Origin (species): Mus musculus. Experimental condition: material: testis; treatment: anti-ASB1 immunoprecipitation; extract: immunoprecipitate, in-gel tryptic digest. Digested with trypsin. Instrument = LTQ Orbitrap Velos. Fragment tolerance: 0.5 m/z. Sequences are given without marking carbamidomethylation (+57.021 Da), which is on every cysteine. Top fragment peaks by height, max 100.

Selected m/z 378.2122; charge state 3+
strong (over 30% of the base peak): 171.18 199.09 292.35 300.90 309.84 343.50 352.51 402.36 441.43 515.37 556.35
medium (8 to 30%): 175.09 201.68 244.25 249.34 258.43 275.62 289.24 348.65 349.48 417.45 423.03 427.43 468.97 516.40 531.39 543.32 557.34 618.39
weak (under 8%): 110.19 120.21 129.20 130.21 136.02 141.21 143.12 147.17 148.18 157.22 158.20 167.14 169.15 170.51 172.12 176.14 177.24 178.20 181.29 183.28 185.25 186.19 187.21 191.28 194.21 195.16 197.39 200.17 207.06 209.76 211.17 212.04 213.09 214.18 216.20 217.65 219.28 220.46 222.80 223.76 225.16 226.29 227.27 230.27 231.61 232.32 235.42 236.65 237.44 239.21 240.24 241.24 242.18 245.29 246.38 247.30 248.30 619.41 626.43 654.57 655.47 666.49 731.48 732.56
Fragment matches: 175.09: y1 +R | 289.24: y2 +N | 402.36: y3 +L | 201.68: y3^2 | 515.37: y4 +I | 258.43: y4^2 | 195.16: b2 +GH | 292.35: b3 +P | 618.39: b6 +PTQ | 309.84: b6^2 | 731.48: b7 +I | 423.03: b8^2 +L | 158.20: y1-17 | 300.90: b6-18^2 | 167.14: a2 | 110.19: imm. H | 516.40: y4+i | 619.41: b6+i | 732.56: b7+i
Best match: GHPPTQILNR
Estimated confidence: 99%
Formula: C49H81N17O14 | Share of listed intensity explained: 41% | Bonds covered: 6 of 9 | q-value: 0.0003 | Taxon: Mus musculus | Measured neutral mass: 1131.615 Da | Stretches of unproven order: G1-H2, P4-Q6